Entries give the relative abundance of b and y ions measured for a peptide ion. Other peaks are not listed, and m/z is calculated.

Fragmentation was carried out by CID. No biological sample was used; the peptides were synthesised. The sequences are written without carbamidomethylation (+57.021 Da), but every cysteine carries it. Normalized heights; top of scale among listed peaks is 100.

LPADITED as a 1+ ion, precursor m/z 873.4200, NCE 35
282.18 ... 5 = b3
364.14 ... 5 = y3
397.21 ... 73 = b4
477.22 ... 4 = y4
510.29 ... 76 = b5
592.25 ... 6 = y5
611.34 ... 48 = b6
663.28 ... 3 = y6
740.38 ... 100 = b7
760.34 ... 43 = y7

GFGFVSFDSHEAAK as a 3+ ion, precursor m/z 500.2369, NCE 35
205.10 ... 10 = b2
262.12 ... 2 = b3
321.66 ... 2 = y6++
409.19 ... 5 = b4
452.71 ... 2 = y8++
508.26 ... 1 = b5
545.76 ... 30 = y10++
595.29 ... 4 = b6
619.30 ... 11 = y11++
647.81 ... 100 = y12++
757.35 ... 2 = y7

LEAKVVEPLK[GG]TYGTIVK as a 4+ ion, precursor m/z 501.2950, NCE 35
147.11 ... 1 = y1
243.13 ... 24 = b2
246.18 ... 3 = y2
314.17 ... 2 = b3
320.71 ... 5 = b6++
340.70 ... 3 = y6++
341.87 ... 2 = y8+++
359.27 ... 5 = y3
385.23 ... 27 = b7++
391.23 ... 4 = y7++
407.91 ... 24 = b10+++
411.91 ... 19 = y10+++
433.75 ... 13 = b8++
441.59 ... 14 = b11+++
442.27 ... 6 = b4
454.93 ... 1 = y11+++
460.31 ... 5 = y4
487.95 ... 7 = y12+++
490.29 ... 37 = b9++
512.30 ... 12 = y8++
517.33 ... 41 = y5
541.33 ... 6 = b5
563.67 ... 2 = y14+++
568.84 ... 5 = y9++
586.33 ... 6 = b15+++
587.35 ... 100 = y15+++
611.36 ... 7 = b10++
617.36 ... 87 = y10++
630.36 ... 53 = y16+++
640.40 ... 7 = b6
661.89 ... 7 = b11++
680.40 ... 21 = y6
681.89 ... 8 = y11++
731.42 ... 3 = y12++
769.45 ... 21 = b7
771.93 ... 3 = b13++
781.45 ... 22 = y7
822.45 ... 2 = b14++
879.00 ... 7 = b15++
880.52 ... 2 = y15++
979.58 ... 2 = b9

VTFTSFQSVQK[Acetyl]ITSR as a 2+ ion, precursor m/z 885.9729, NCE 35
262.15 ... 22 = y2
348.19 ... 4 = b3
363.20 ... 52 = y3
437.26 ... 2 = y7++
449.24 ... 9 = b4
476.28 ... 39 = y4
480.78 ... 8 = y8++
536.27 ... 6 = b5
544.81 ... 8 = y9++
618.34 ... 10 = y10++
646.39 ... 56 = y5
648.34 ... 9 = b11++
661.86 ... 5 = y11++
683.34 ... 25 = b6
704.88 ... 5 = b12++
712.38 ... 30 = y12++
755.40 ... 100 = b13++
774.45 ... 95 = y6
785.91 ... 36 = y13++
798.92 ... 24 = b14++
811.40 ... 60 = b7
836.44 ... 23 = y14++
873.52 ... 33 = y7
898.43 ... 12 = b8
960.55 ... 82 = y8
997.50 ... 24 = b9
1088.61 ... 66 = y9
1125.56 ... 17 = b10
1235.67 ... 34 = y10
1295.66 ... 26 = b11
1322.71 ... 34 = y11
1408.75 ... 33 = b12
1423.75 ... 11 = y12
1509.79 ... 13 = b13
1570.82 ... 1 = y13
1596.83 ... 14 = b14